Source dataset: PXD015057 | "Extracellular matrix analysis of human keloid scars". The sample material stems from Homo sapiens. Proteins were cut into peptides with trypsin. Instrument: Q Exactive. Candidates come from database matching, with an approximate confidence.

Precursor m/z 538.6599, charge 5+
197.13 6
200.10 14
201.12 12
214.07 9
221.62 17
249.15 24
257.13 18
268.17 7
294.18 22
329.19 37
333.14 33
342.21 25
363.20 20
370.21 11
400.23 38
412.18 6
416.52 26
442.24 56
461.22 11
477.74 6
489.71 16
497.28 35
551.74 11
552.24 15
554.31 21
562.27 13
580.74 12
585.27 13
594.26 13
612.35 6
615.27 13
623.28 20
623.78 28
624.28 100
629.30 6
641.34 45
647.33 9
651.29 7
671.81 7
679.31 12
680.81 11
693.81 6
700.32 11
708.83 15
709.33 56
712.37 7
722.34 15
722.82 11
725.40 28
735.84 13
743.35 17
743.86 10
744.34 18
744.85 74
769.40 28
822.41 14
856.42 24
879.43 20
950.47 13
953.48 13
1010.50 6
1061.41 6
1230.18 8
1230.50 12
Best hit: GFSGLQGPP[Oxidation]GPPGSP[Oxidation]GEQGPSGASGPAGPR
Chance of being right: 10%
Could also be: GFSGLQGPPGPP[Oxidation]GSP[Oxidation]GEQGPSGASGPAGPR (10%); GFSGLQGPP[Oxidation]GPP[Oxidation]GSPGEQGPSGASGPAGPR (10%)
Ions assigned for the leading candidate: 249.15: y5(2+) | 329.19: y3 | 400.23: y4 | 412.18: int(EQGP) | 497.28: y5 | 554.31: y6 | 629.30: b7-H2O | 641.34: y7 | 712.37: y8 | 769.40: y9 | 856.42: y10 | 953.48: y11 | 1010.50: y12